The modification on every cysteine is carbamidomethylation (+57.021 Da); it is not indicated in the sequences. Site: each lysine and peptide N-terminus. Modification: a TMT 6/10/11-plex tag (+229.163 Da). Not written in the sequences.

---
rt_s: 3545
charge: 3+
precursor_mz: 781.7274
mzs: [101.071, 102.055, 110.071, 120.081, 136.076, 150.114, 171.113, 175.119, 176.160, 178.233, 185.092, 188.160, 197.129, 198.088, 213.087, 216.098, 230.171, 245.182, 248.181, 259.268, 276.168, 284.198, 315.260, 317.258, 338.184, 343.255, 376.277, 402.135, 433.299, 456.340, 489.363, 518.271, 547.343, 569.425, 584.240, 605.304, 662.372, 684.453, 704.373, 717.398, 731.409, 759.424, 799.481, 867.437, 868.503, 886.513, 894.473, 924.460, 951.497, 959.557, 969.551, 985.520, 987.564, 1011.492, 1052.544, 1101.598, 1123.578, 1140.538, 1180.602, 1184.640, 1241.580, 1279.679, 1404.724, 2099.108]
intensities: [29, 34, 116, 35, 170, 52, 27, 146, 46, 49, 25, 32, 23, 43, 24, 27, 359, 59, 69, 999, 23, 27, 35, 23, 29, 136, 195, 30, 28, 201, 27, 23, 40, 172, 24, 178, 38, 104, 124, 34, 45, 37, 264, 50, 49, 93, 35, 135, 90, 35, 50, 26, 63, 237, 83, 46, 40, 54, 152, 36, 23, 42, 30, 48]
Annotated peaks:
- 175.119: y1 +R
- 276.168: y2 +T
- 518.271: y4 +NQ
- 605.304: y5 +S
- 704.373: y6 +V
- 867.437: y7 +Y
- 924.460: y8 +G
- 1011.492: y9 +S
- 1140.538: y10 +E
- 1241.580: y11 +T
- 343.255: b1 +L
- 456.340: b2 +I
- 569.425: b3 +L
- 684.453: b4 +N(deam)
- 799.481: b5 +D
- 886.513: b6 +S
- 987.564: b7 +T
- 1101.598: b8 +N
- 868.503: b6-H2O
- 969.551: b7-H2O
- 1184.640: b9-H2O
- 315.260: a1
- 198.088: internal-TN-H2O
- 216.098: internal-TN
- 101.071: imm(Q)
- 102.055: imm(E)
- 136.076: imm(Y)
- 230.171: whole tag
Interpretation: LILN(deam)DSTNTESGYVSNQTR selected as M+1 [probable, 90%]
Modified residues: deamidation on N4 | Theoretical neutral mass: 2341.1600 Da | Bonds covered: 17 of 18 | Protein: Membrane protein NfeD1b (nfeD1, P54465) | Protein positions: 362-380 | Organism: Bacillus subtilis

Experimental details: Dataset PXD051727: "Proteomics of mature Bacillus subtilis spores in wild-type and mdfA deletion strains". Biological source: Bacillus subtilis PY79. Experimental condition: strain: PY79; material: mature spores; extract: high pH reversed-phase peptide fraction; fraction: 2. Enzyme used for proteolysis: trypsin. Run on Orbitrap Fusion.